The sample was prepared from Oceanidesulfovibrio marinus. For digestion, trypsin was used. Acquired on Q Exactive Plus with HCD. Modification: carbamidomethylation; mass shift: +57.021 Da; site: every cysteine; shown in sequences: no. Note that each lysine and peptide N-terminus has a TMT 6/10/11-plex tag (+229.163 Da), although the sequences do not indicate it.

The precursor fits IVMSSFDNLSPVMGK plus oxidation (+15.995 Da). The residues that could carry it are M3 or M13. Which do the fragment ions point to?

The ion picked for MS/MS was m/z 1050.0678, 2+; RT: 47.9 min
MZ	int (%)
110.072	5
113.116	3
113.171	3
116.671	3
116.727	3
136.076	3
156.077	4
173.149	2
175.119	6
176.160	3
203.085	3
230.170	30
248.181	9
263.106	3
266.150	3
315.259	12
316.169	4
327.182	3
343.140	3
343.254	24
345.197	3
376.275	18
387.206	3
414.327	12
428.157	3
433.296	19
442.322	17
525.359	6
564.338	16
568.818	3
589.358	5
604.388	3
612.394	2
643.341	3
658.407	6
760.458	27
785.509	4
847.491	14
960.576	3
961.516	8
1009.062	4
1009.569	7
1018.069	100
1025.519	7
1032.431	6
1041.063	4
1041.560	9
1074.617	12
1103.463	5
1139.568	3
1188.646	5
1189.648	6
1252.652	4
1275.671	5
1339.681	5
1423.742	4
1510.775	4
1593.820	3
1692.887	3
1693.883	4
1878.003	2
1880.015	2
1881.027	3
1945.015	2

For y3 at 564.338, y5 at 760.458 and y6 at 847.491, M3 gives a match and placement on M13 gives none. The residue carrying it is M3: IVM[+15.9949]SSFDNLSPVMGK.

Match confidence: 0.99
Peaks accounted for: cleaved tag (230.170); a1 (315.259); b1 (343.254); y1 (376.275); a2 (414.327); y2 (433.296); b2 (442.322); b3-CH4SO (525.359); y3 (564.338); b3 (589.358); b4-CH4SO (612.394); y5 (760.458); y6 (847.491); y7 (960.576); b7-CH4SO (961.516); precursor-CH4SO²⁺ (1018.069); b7 (1025.519); precursor-H2O²⁺ (1041.063); precursor-NH3²⁺ (1041.560); y8 (1074.617); b8 (1139.568); b9-CH4SO (1188.646); y9 (1189.648); b9 (1252.652); b10-CH4SO (1275.671); b10 (1339.681); y11 (1423.742); y12 (1510.775); y13-CH4SO (1593.820); y14-CH4SO (1692.887); y14-CH4SO isotope (1693.883)